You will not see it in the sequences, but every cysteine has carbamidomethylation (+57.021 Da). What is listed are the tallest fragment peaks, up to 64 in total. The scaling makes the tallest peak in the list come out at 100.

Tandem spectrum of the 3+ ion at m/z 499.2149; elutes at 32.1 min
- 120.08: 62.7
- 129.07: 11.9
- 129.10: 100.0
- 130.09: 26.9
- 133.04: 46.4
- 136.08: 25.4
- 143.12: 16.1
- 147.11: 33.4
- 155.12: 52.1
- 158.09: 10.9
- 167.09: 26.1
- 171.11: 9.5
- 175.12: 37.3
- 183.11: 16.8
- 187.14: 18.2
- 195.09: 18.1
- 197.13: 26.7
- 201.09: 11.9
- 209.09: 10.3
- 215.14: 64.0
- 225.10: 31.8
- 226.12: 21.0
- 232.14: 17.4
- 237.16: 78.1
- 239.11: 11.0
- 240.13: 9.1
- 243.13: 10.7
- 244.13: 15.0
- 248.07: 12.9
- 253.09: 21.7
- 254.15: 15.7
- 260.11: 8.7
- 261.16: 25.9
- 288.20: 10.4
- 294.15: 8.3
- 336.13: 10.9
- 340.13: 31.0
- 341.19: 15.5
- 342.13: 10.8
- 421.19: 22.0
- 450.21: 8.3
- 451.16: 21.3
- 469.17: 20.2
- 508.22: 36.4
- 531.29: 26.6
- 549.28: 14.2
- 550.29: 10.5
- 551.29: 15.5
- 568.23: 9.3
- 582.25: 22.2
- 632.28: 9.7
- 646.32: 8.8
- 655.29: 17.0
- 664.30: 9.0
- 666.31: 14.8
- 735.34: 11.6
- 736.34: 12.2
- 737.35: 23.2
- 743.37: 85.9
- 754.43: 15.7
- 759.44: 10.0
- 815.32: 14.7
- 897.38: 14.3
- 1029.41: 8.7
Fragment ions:
129.10 → y1-18
215.14 → a2
120.08 → immonium F
133.04 → immonium C(cam)
508.22 → y4
147.11 → y1
340.13 → internal SHD
130.09 → y1-17
261.16 → y2
582.25 → b5
421.19 → y3
469.17 → internal ESHD
655.29 → y5
244.13 → y2-17
815.32 → y6
243.13 → b2
1029.41 → y8
Candidate sequences: {"LESHDVCFSCNK": "99%"}
Mods: only the fixed ones
Calculated monoisotopic mass: 1494.6231 Da
Precursor error: -0.2 ppm
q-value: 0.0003
Source protein: Uncharacterized protein (TDE_0489, Q73QF4)
Neutral mass: 1494.623 Da
Order taken from the database: L1-E2, S3-H4

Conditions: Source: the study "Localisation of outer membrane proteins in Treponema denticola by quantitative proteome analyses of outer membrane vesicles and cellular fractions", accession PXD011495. Sampled organism(s): Treponema denticola ATCC 35405. Sample conditions: strain: ATCC 35405. Protein digestion was performed with trypsin. The instrument in this experiment was Q Exactive; ions were fragmented by HCD.